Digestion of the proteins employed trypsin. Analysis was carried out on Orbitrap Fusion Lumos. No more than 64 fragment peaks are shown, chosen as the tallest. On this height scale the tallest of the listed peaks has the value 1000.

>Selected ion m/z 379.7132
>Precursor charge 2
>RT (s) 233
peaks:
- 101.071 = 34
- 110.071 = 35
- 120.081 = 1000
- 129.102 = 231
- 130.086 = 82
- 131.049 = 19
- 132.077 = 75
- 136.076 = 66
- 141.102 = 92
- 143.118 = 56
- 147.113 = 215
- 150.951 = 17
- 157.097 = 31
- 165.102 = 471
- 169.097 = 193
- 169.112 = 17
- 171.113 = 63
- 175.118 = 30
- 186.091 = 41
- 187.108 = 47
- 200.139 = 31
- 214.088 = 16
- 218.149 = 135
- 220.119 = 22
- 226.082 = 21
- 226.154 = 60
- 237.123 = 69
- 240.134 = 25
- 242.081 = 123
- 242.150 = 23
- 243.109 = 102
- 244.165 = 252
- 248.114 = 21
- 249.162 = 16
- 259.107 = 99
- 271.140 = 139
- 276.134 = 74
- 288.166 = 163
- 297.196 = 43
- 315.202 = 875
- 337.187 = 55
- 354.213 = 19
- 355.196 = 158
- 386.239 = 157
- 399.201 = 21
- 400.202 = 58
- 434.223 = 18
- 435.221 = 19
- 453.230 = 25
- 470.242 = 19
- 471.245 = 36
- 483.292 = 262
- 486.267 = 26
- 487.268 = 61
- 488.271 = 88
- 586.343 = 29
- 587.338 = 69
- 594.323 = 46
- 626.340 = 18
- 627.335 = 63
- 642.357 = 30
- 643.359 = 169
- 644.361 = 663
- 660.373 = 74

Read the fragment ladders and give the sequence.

Precursor m/z 379.7132 at 2+ works out to 757.412 Da neutral mass.

y ions read from the C-terminal end; the starting point is water plus a proton (19.018):
y1 147.113: +128.095 = K
y2 218.149: +71.036 = A
y3 315.202: +97.053 = P
y4 386.239: +71.037 = A
y5 483.292: +97.053 = P
Last y ion to MH+: 275.13 = a gap that fits F + Q, or K + M(+15.99) (order open)

That gives [275.13 Da]PAPAK; these steps do not settle the rest.

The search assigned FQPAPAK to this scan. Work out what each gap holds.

FQ accounts for the 275.13 gap (calc. 275.127).
Peptide mass: 757.412 Da (calculated).

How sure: fairly high, 95%
Interpreted peaks:
ion	m/z
imm F	120.081
y3	315.202
y5	483.292
y1-H2O	129.102
y1	147.113
PA internal	169.097
y4	386.239
y2	218.149
b2-NH3	259.107
PA-CO internal	141.102
y1-NH3	130.086
b2	276.134
PAPA internal	337.187
y6-NH3	594.323
imm Q	101.071
y2-H2O	200.139
APA internal	240.134
y5++	242.150